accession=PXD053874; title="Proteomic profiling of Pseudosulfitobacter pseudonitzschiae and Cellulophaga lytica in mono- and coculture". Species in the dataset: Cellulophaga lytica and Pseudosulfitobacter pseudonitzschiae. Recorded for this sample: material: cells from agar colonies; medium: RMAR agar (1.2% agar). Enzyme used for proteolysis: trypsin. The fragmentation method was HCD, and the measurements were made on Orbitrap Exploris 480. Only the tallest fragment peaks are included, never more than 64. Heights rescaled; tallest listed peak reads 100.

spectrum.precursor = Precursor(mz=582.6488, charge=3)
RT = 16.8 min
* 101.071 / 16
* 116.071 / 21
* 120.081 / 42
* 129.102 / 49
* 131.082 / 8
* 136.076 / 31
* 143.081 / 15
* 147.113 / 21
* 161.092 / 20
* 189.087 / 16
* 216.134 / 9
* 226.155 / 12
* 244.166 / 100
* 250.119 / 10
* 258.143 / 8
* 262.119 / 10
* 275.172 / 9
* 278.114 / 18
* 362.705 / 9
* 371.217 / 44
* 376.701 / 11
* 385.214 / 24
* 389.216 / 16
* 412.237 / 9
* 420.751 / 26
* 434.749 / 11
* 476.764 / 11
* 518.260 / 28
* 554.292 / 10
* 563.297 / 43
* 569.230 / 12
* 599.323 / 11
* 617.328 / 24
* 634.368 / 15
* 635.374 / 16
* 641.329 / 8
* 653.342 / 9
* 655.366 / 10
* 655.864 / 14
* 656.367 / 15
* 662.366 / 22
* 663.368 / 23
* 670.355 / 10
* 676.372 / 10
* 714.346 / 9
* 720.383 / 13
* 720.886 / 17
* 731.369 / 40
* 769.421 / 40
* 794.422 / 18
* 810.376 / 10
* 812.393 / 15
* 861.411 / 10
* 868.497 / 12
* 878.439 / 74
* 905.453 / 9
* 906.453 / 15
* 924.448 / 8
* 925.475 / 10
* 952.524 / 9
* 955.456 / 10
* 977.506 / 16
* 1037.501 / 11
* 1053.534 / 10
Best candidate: SKKPDNVVFNVENQK
P(correct): 0.99
Formula: C76H124N22O25
Calculated monoisotopic mass: 1744.9108 Da
Mass error: +7.9 ppm
Share of listed intensity explained: 40%
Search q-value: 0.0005
Protein's organism: Cellulophaga lytica
Measured neutral mass: 1744.925 Da
Cleavage: one end was not made by the enzyme
Residues the ladder does not order: S1-K2, K3-N6
Matched peaks: y1 +K = 147.113, y2 +Q = 275.172, y3 +N = 389.216, y4 +E = 518.260, y5 +V = 617.328, y6 +N = 731.369, y7 +F = 878.439, y8 +V = 977.506, b2 +SK = 216.134, b6 = 670.355, b7 +V = 769.421, b7++ = 385.214, b8 +V = 868.497, b8++ = 434.749, y1-H2O = 129.102, y2-NH3 = 258.143, y6-NH3 = 714.346, y7-NH3 = 861.411, b7-NH3++ = 376.701, immonium Q = 101.071, immonium F = 120.081